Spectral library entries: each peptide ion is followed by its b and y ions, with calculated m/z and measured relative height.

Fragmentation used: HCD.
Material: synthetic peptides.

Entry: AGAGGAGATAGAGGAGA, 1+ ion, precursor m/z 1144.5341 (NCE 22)
m/z 531.252 (I 117) (y8+)
m/z 614.289 (I 269) (b9+)
m/z 632.300 (I 335) (y9+)
m/z 685.326 (I 508) (b10+)
m/z 742.348 (I 325) (b11+)
m/z 760.358 (I 315) (y11+)
m/z 927.428 (I 656) (b14+)
m/z 945.438 (I 286) (y14+)
m/z 1055.486 (I 999) (b16+)

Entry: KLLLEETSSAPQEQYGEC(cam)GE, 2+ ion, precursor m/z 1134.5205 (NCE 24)
m/z 148.060 (I 5) (y1+)
m/z 205.082 (I 17) (y2+)
m/z 242.186 (I 24) (b2+)
m/z 355.270 (I 63) (b3+)
m/z 365.113 (I 495) (y3+)
m/z 468.354 (I 87) (b4+)
m/z 494.155 (I 56) (y4+)
m/z 551.177 (I 310) (y5+)
m/z 597.397 (I 91) (b5+)
m/z 649.354 (I 5) (b12++)
m/z 713.875 (I 10) (b13++)
m/z 714.240 (I 393) (y6+)
m/z 726.440 (I 104) (b6+)
m/z 777.904 (I 39) (b14++)
m/z 827.487 (I 129) (b7+)
m/z 842.299 (I 187) (y7+)
m/z 859.436 (I 67) (b15++)
m/z 887.947 (I 20) (b16++)
m/z 914.519 (I 125) (b8+)
m/z 952.468 (I 90) (b17++)
m/z 971.341 (I 92) (y8+)
m/z 1001.551 (I 197) (b9+)
m/z 1032.483 (I 93) (b18++)
m/z 1060.994 (I 45) (b19++)
m/z 1072.589 (I 999) (b10+)
m/z 1099.400 (I 21) (y9+)
m/z 1169.641 (I 20) (b11+)
m/z 1196.452 (I 781) (y10+)
m/z 1267.490 (I 95) (y11+)
m/z 1297.700 (I 71) (b12+)
m/z 1354.522 (I 30) (y12+)
m/z 1426.742 (I 62) (b13+)
m/z 1441.554 (I 17) (y13+)
m/z 1554.801 (I 28) (b14+)

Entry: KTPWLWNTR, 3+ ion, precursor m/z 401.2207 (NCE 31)
m/z 175.119 (I 294) (y1+)
m/z 230.150 (I 39) (b2+)
m/z 257.145 (I 55) (b4++)
m/z 276.167 (I 127) (y2+)
m/z 327.203 (I 12) (b3+)
m/z 390.210 (I 796) (y3+)
m/z 513.282 (I 130) (b4+)
m/z 576.289 (I 999) (y4+)
m/z 626.366 (I 42) (b5+)
m/z 689.373 (I 189) (y5+)

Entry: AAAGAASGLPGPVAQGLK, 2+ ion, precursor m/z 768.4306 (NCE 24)
m/z 143.081 (I 12) (b2+)
m/z 147.113 (I 14) (y1+)
m/z 214.119 (I 15) (b3+)
m/z 260.197 (I 5) (y2+)
m/z 271.140 (I 78) (b4+)
m/z 317.218 (I 33) (y3+)
m/z 342.177 (I 143) (b5+)
m/z 413.214 (I 107) (b6+)
m/z 433.758 (I 12) (y9++)
m/z 445.277 (I 26) (y4+)
m/z 500.246 (I 42) (b7+)
m/z 516.314 (I 39) (y5+)
m/z 557.268 (I 88) (b8+)
m/z 562.327 (I 4) (y12++)
m/z 597.846 (I 4) (y13++)
m/z 615.382 (I 2) (y6+)
m/z 633.364 (I 3) (y14++)
m/z 661.875 (I 7) (y15++)
m/z 670.352 (I 252) (b9+)
m/z 697.394 (I 17) (y16++)
m/z 712.435 (I 24) (y7+)
m/z 767.405 (I 8) (b10+)
m/z 769.457 (I 30) (y8+)
m/z 824.426 (I 7) (b11+)
m/z 866.509 (I 999) (y9+)
m/z 979.594 (I 51) (y10+)
m/z 1020.547 (I 8) (b13+)
m/z 1036.615 (I 142) (y11+)
m/z 1091.584 (I 4) (b14+)
m/z 1123.647 (I 163) (y12+)
m/z 1194.684 (I 99) (y13+)
m/z 1219.643 (I 6) (b15+)
m/z 1265.721 (I 14) (y14+)
m/z 1322.743 (I 11) (y15+)
m/z 1389.749 (I 5) (b17+)

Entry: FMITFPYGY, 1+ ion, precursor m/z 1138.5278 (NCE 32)
m/z 182.081 (I 61) (y1+)
m/z 239.103 (I 85) (y2+)
m/z 279.116 (I 594) (b2+)
m/z 392.200 (I 111) (b3+)
m/z 402.166 (I 308) (y3+)
m/z 493.248 (I 129) (b4+)
m/z 499.219 (I 999) (y4+)
m/z 640.316 (I 19) (b5+)
m/z 646.287 (I 178) (y5+)
m/z 737.369 (I 5) (b6+)
m/z 747.335 (I 2) (y6+)

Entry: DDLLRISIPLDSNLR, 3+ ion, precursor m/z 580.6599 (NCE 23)
m/z 175.119 (I 5) (y1+)
m/z 231.061 (I 18) (b2+)
m/z 288.203 (I 3) (y2+)
m/z 302.656 (I 1) (y5++)
m/z 307.169 (I 2) (b5++)
m/z 344.145 (I 13) (b3+)
m/z 363.711 (I 6) (b6++)
m/z 402.246 (I 6) (y3+)
m/z 407.227 (I 71) (b7++)
m/z 407.725 (I 999) (y7++)
m/z 457.229 (I 3) (b4+)
m/z 463.769 (I 41) (b8++)
m/z 464.267 (I 40) (y8++)
m/z 489.278 (I 32) (y4+)
m/z 512.295 (I 37) (b9++)
m/z 568.837 (I 4) (b10++)
m/z 604.305 (I 135) (y5+)
m/z 613.330 (I 13) (b5+)
m/z 626.351 (I 19) (b11++)
m/z 642.375 (I 14) (y11++)
m/z 698.917 (I 32) (y12++)
m/z 717.389 (I 56) (y6+)
m/z 726.414 (I 16) (b6+)
m/z 755.459 (I 27) (y13++)
m/z 812.973 (I 2) (y14++)
m/z 813.446 (I 86) (b7+)
m/z 814.442 (I 313) (y7+)
m/z 926.531 (I 307) (b8+)
m/z 927.526 (I 158) (y8+)

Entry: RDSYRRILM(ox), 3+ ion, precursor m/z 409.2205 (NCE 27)
m/z 166.053 (I 901) (y1+)
m/z 272.135 (I 511) (b2+)
m/z 279.137 (I 187) (y2+)
m/z 339.670 (I 78) (b5++)
m/z 359.167 (I 51) (b3+)
m/z 417.720 (I 127) (b6++)
m/z 477.763 (I 482) (y7++)
m/z 530.804 (I 999) (b8++)
m/z 535.277 (I 119) (y8++)